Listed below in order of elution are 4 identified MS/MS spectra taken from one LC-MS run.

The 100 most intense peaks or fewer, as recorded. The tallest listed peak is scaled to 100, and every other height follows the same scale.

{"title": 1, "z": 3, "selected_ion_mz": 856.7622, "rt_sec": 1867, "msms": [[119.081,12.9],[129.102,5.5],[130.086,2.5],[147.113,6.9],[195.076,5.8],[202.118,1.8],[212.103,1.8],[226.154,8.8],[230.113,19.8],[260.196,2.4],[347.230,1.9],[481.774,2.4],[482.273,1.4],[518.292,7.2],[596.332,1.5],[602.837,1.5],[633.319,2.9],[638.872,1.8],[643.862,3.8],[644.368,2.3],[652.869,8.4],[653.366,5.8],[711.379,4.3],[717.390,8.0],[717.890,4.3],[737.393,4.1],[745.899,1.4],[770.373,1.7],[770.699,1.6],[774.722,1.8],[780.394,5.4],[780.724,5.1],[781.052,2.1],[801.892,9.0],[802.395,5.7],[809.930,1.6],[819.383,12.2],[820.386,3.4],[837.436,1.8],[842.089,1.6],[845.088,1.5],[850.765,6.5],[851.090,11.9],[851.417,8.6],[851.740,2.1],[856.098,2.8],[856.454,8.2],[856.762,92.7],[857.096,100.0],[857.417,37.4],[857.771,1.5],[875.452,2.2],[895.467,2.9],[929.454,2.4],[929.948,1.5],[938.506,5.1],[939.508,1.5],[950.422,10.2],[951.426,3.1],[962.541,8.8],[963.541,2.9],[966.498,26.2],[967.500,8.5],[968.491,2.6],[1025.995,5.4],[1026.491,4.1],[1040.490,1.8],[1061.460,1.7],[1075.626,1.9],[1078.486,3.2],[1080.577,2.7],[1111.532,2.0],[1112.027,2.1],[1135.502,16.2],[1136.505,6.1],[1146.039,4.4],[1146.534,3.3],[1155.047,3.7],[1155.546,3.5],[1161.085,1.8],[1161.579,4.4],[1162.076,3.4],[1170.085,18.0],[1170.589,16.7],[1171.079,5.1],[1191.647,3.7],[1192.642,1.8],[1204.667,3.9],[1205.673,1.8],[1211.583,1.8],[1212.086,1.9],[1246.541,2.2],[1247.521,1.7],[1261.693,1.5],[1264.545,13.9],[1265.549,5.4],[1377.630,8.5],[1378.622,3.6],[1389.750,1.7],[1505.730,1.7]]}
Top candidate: TQPVREPSAPKLEGQMGEDGNSIK (prob. 0.99)
Fragment annotation: parent^3+i (857.096), parent^3 (856.762), b9 (966.498), b2 (230.113), y22^2 (1170.085), y22^2+i (1170.589), y11 (1135.502), y12 (1264.545), y8 (819.383), parent-NH3^3 (851.090), y9 (950.422), y15^2 (801.892), PK internal (226.154), parent-NH3^3+i (851.417), b9+i (967.500), y13 (1377.630), b12^2 (652.869), b13^2 (717.390), y5 (518.292), y1 (147.113), parent-H2O^3 (850.765), y11+i (1136.505), b12^2+i (653.366), y15^2+i (802.395), y1-H2O (129.102), y22^3 (780.394), b19^2 (1025.995), y12+i (1265.549), y22^3+i (780.724), a9 (938.506), y22-NH3^2 (1161.579), b22-H2O^2 (1146.039), b13^2+i (717.890), b6 (711.379), b14-NH3^2 (737.393), b19^2+i (1026.491), b12-H2O^2 (643.862), b11 (1191.647), b22^2 (1155.047), y13+i (1378.622), b22^2+i (1155.546), y22-NH3^2+i (1162.076), y8+i (820.386), b22-H2O^2+i (1146.534), y10 (1078.486), y9+i (951.426), b8 (895.467), y6 (633.319), y1-NH3 (130.086), y2 (260.196), y18^2 (929.454), b12-H2O^2+i (644.368), b16^2 (875.452), y12-H2O (1246.541), y22^3+2i (781.052), b21^2+i (1112.027), b21^2 (1111.532), b23^2+i (1212.086), y3 (347.230), b23^2 (1211.583), y22-H2O^2 (1161.085), a2 (202.118), b2-H2O (212.103), b11+i (1192.642), y14 (1505.730), y10-NH3 (1061.460), y12-NH3 (1247.521), b15^2 (809.930), a9+i (939.508), y18^2+i (929.948), b11^2 (596.332), PVRE internal (482.273), b14^2 (745.899)

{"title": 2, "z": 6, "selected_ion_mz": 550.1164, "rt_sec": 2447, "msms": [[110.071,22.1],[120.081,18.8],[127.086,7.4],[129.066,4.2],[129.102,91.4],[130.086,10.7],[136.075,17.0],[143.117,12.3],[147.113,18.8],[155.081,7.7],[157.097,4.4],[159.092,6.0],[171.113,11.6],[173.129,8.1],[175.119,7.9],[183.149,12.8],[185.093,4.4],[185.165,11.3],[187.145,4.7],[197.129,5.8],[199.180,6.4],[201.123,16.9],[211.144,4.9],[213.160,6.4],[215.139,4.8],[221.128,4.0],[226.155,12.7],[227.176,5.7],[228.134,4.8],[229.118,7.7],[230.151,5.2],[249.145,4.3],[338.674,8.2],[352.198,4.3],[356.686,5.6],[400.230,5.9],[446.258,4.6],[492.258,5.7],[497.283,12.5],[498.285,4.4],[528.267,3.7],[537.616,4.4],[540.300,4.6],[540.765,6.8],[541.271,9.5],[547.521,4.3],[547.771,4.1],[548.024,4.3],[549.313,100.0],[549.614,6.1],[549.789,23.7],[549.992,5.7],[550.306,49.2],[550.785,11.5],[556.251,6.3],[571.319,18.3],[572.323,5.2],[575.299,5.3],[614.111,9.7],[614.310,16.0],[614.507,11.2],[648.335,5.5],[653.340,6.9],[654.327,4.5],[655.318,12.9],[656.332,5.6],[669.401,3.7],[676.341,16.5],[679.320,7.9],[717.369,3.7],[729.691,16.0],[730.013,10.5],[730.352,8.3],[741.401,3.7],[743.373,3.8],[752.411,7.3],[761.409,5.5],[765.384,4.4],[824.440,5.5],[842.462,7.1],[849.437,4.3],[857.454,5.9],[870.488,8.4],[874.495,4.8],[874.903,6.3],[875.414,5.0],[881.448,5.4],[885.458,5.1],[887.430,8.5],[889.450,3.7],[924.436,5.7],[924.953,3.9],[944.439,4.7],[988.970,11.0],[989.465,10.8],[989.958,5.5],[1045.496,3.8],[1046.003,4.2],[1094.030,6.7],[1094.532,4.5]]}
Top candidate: TKPSSHFVPKPIEVC(+57.02)MYREPSLHEIGEK (prob. 0.90)
Fragment annotation: y1-H2O (129.102), immonium H (110.071), immonium F (120.081), y1 (147.113), immonium Y (136.075), y18^3 (729.691), PSSHFV internal (655.318), y16^2 (988.970), y16^2+i (989.465), y1-NH3 (130.086), y18^2 (1094.030), PSSHF internal (556.251), y14^2 (874.903), y15^2 (924.436), y6^2 (356.686), y16^2+2i (989.958), y5 (575.299), b2 (230.151), y4 (446.258), y18^2+i (1094.532), y17^2+i (1046.003), y17^2 (1045.496)

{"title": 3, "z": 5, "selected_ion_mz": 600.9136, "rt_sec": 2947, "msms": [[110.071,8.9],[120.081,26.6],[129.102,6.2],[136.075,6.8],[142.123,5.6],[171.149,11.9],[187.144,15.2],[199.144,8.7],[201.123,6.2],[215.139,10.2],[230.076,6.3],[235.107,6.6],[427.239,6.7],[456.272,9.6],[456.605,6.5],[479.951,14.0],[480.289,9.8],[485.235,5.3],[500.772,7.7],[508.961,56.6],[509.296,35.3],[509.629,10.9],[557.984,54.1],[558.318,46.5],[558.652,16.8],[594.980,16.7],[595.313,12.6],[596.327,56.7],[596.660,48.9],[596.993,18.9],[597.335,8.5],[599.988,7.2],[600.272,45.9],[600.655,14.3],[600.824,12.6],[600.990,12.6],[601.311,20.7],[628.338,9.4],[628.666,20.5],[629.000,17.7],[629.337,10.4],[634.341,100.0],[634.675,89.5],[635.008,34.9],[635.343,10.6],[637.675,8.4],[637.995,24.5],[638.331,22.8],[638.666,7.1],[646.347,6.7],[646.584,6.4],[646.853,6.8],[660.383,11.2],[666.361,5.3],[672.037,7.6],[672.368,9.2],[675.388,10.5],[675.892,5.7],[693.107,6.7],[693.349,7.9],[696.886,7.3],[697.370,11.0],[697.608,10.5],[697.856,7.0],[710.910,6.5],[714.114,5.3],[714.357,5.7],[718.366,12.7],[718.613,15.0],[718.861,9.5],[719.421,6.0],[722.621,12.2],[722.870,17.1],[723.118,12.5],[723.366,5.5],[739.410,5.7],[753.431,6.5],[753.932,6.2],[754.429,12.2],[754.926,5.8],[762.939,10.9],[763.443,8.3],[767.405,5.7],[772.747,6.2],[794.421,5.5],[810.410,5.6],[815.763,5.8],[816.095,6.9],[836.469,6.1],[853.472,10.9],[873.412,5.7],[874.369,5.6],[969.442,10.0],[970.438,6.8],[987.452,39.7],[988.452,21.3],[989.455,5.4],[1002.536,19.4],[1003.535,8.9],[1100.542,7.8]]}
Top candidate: LTGFHETSNINDFSAGVANRGASIRIPR (prob. 0.90)
Fragment annotation: y18^3 (634.341), y18^3+i (634.675), y17^3 (596.327), y15^3 (508.961), y16^3 (557.984), y17^3+i (596.660), y16^3+i (558.318), b9 (987.452), y15^3+i (509.296), y18^3+2i (635.008), immonium F (120.081), b9+i (988.452), y17^3+2i (596.993), y16^3+2i (558.652), a2 (187.144), y14^3 (479.951), y15-NH3^2 (754.429), y15^3+2i (509.629), y15^2 (762.939), y18^3+3i (635.343), y13-NH3^2 (675.388), b2 (215.139), b9-H2O (969.442), y14^3+i (480.289), y13^3 (456.272), y19^3+i (672.368), immonium H (110.071), y15^2+i (763.443), b10 (1100.542), y19^3 (672.037), y23^3+i (816.095), b9-H2O+i (970.438), FS internal (235.107), y14-NH3^2 (710.910), y13^3+i (456.605), ND internal (230.076), y22^3 (772.747), SI internal (201.123), y16^2 (836.469), y14^2 (719.421), y15-NH3^2+i (754.926), y23^3 (815.763), b8 (873.412), y13-NH3^2+i (675.892), b9+2i (989.455)

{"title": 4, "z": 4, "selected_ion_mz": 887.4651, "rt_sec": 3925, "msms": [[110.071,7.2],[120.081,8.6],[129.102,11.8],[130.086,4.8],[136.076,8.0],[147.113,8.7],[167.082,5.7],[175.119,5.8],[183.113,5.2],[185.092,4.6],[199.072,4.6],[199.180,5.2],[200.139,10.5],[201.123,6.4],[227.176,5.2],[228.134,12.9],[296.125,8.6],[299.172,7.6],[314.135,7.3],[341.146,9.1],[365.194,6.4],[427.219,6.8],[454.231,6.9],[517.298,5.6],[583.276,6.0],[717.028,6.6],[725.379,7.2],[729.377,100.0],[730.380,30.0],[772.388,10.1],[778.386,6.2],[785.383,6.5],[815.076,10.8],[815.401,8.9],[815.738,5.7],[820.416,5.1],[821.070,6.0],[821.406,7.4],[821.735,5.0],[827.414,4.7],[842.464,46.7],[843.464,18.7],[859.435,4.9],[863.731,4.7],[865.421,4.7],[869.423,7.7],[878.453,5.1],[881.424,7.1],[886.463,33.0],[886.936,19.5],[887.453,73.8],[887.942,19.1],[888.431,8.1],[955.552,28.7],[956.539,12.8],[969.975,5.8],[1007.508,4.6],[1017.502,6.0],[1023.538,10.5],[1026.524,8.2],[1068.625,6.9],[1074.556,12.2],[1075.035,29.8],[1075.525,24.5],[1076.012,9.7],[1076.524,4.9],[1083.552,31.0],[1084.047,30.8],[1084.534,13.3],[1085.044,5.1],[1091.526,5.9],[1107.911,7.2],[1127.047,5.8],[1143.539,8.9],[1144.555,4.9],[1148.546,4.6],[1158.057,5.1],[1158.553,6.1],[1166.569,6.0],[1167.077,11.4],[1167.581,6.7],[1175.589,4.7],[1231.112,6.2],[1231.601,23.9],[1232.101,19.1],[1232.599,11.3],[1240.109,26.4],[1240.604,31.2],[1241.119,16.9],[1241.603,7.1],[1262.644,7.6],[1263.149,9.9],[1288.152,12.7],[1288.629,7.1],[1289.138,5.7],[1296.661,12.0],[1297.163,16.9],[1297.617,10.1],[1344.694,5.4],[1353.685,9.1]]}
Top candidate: QVAPAKADLEPESFRPNLSDPSELLLPDQIEK (prob. 0.90)
Fragment annotation: y6 (729.377), y7 (842.464), b23^2+i (1240.604), b20^2 (1083.552), b20^2+i (1084.047), y6+i (730.380), b20-NH3^2 (1075.035), y8 (955.552), b23^2 (1240.109), b23-NH3^2 (1231.601), b23-NH3^2+i (1232.101), y7+i (843.464), b24^2+i (1297.163), b2 (228.134), b24-NH3^2 (1288.152), b20-H2O^2 (1074.556), b24^2 (1296.661), y1-H2O (129.102), b22-NH3^2 (1167.077), b23-NH3^2+2i (1232.599), b10 (1023.538), a2 (200.139), y22^2+i (1263.149), PDQ internal (341.146), y1 (147.113), immonium F (120.081), PES-H2O internal (296.125), b3 (299.172), y22^2 (1262.644), PES internal (314.135), y9 (1068.625), LPDQ internal (454.231), PSEL internal (427.219), b22-NH3^2+i (1167.581), LS internal (201.123), y6^2 (365.194), b23-H2O^2 (1231.112), b22-H2O^2 (1166.569), b19-NH3^2 (1017.502), PDQIE internal (583.276), PS-H2O internal (167.082), y4 (517.298), b25-NH3^2 (1344.694), LL-CO internal (199.180), LS-H2O internal (183.113), LL internal (227.176), b15^2 (820.416), y1-NH3 (130.086), b22^2 (1175.589), PS internal (185.092)

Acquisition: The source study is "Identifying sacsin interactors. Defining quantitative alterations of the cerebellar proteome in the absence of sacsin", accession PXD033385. Organisms in this study: Homo sapiens and Mus musculus. The sample: strain: C57BL/6; material: cerebellum; genotype: Sacs knockout; extract: whole tissue lysate (8 M urea); method: Orbitrap Exploris 480. Digestion was done with trypsin. Method used for fragmentation: HCD.